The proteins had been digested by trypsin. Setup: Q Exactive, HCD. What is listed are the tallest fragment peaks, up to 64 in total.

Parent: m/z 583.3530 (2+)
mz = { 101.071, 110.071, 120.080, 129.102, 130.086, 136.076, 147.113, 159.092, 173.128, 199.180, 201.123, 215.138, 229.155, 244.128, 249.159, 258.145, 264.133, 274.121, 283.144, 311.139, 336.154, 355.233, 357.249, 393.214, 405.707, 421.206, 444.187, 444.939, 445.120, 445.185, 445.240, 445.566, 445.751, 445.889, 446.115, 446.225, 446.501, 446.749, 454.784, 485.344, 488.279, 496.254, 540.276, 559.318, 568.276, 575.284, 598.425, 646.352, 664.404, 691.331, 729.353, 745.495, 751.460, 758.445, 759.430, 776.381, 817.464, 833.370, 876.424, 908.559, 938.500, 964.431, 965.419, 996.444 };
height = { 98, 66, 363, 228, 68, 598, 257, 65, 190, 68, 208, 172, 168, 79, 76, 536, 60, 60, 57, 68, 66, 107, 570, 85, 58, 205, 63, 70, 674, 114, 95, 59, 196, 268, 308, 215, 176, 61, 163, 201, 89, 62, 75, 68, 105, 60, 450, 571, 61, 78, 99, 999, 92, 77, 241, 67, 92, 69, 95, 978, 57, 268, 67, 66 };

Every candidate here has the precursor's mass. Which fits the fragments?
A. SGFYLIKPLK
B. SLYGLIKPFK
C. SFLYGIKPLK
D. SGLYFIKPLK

D, peptide SGLYFIKPLK. A count of matched b and y ions gives 5 for A, 4 for B, 5 for C and 10 for D.

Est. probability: 99%
Fragment ions: 147.113 y1, 357.249 y3, 485.344 y4, 598.425 y5, 745.495 y6, 908.559 y7, 454.784 y7^2+, 258.145 b3, 421.206 b4, 568.276 b5, 129.102 y1-H2O, 130.086 y1-NH3, 445.240 b8-NH3^2+, 393.214 a4, 283.144 internal-YF-CO, 311.139 internal-YF, 120.080 immonium F, 136.076 immonium Y